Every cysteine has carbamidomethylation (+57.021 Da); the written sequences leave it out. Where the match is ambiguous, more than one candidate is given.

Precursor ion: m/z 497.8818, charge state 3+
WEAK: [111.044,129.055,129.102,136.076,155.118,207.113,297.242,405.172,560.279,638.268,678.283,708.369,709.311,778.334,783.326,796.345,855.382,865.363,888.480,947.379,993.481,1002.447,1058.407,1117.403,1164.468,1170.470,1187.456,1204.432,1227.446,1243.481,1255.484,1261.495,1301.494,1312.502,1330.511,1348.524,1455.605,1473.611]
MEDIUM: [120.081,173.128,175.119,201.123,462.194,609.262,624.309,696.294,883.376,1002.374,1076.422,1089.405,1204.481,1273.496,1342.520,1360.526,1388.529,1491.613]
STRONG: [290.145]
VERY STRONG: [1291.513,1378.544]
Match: LSSQEAASSFGDDR plus a sodium ion in place of a proton (+21.982 Da), site not determined (prob. 90%)
Protein: Propionyl-CoA carboxylase alpha chain, mitochondrial (PCCA, P05165); Protein's organism: Homo sapiens; Observed mass: 1490.624 Da
Identified fragments:
imm F	120.081
a2	173.128
y1	175.119
b2	201.123
y2	290.145
y3	405.172
y4	462.194
y5	609.262
b6	638.268
y6-H2O	678.283
y6	696.294
b7	709.311
b8-H2O	778.334
y7	783.326
b8	796.345
a9	855.382
b9-H2O	865.363
b9	883.376
y10-H2O	1058.407
y10	1076.422
y11-NH3	1187.456
y11	1204.481
y12-H2O	1273.496
y12	1291.513
y13-H2O	1360.526
y13	1378.544

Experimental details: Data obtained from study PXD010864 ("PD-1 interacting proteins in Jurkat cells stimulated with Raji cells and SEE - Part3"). The sample was sourced from Homo sapiens. Conditions of this sample: strain: Jurkat T cells with Raji B cells; material: cell lysate; extract: Strep-Tactin affinity purification of PD-1 complexes. Protease: trypsin. Data acquired on Orbitrap Fusion Lumos. Note that fragments of known charge are reported as if singly charged.